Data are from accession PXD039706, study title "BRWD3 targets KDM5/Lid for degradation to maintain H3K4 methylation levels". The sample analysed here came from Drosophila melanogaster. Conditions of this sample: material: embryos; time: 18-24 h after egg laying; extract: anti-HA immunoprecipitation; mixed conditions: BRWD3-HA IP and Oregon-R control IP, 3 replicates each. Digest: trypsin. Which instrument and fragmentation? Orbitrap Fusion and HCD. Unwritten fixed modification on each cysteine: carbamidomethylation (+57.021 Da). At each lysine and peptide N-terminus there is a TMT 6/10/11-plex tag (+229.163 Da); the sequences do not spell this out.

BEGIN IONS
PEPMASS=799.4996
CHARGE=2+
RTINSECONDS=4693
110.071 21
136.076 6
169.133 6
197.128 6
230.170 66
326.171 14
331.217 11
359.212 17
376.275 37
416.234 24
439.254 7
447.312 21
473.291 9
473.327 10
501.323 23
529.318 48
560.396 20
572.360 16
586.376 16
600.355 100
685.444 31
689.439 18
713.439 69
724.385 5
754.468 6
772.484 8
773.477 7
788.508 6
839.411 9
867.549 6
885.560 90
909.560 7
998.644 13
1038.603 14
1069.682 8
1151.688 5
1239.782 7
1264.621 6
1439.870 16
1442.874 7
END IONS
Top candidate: EGLALPVELAK
Probability: 0.99
Elemental formula: C68[13C]8H130N14[15N]2O20; Protein match: Replication factor C subunit 3 (RfC38, Q7KLW6); Species: Drosophila melanogaster; Measured neutral mass: 1596.985 Da
Annotation: 376.275 y1 | 447.312 y2 | 560.396 y3 | 689.439 y4 | 788.508 y5 | 885.560 y6 | 998.644 y7 | 1069.682 y8 | 1239.782 y10 | 359.212 b1 | 416.234 b2 | 529.318 b3 | 600.355 b4 | 713.439 b5 | 909.560 b7 | 1038.603 b8 | 1151.688 b9 | 867.549 y6-H2O | 331.217 a1 | 501.323 a3 | 572.360 a4 | 685.444 a5 | 169.133 int. PV-CO | 197.128 int. PV | 326.171 int. PVE | 439.254 int. LPVE | 230.170 tag ion